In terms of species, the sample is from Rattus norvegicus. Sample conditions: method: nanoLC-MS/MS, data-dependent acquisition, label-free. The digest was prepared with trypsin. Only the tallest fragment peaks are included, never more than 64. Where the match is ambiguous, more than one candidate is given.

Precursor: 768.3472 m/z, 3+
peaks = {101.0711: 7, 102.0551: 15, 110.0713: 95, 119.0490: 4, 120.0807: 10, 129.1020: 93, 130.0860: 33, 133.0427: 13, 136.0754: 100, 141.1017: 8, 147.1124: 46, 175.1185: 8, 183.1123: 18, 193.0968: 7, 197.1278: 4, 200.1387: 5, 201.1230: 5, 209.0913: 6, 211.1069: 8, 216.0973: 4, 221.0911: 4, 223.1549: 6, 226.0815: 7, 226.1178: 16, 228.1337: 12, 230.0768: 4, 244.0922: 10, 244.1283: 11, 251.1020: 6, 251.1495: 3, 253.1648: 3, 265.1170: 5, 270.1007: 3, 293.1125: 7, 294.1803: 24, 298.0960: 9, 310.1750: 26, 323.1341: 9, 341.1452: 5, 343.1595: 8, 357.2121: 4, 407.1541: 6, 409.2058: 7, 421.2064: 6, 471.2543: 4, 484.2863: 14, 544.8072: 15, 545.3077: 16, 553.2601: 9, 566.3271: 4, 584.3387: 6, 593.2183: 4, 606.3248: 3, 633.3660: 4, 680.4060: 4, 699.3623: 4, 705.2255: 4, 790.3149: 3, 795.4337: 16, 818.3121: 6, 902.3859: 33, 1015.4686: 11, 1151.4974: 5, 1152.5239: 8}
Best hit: LNDKLDYEC(cam)HIGYENEYK
ID confidence: firm
Not ruled out: none close
Modified residues: carbamidomethylation on C9
Matched intensity: 73%
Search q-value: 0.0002
Species: Rattus norvegicus
Order not fixed by the main ion series: L1-N2, Y7-C9, G12-E14, N15-E16
Annotated peaks: 147.1124 y1, 310.1750 y2, 553.2601 y4, 902.3859 y7, 1015.4686 y8, 1152.5239 y9, 228.1337 b2, 343.1595 b3, 471.2543 b4, 584.3387 b5, 699.3623 b6, 1151.4974 b9, 129.1020 y1-H2O, 130.0860 y1-NH3, 421.2064 y3-H2O, 211.1069 b2-NH3, 566.3271 b5-H2O, 200.1387 a2, 193.0968 int(GY-CO), 216.0973 int(EN-CO), 221.0911 int(GY), 223.1549 int(HI-CO), 226.0815 int(EN-H2O), 230.0768 int(ND), 244.0922 int(EN), 244.1283 int(DK), 251.1495 int(HI), 265.1170 int(YE-CO), 270.1007 int(C(cam)H-CO), 293.1125 int(YE), 298.0960 int(C(cam)H), 357.2121 int(DKL), 407.1541 int(YEN), 102.0551 Imm-E, 110.0713 Imm-H, 133.0427 Imm-C(cam), 136.0754 Imm-Y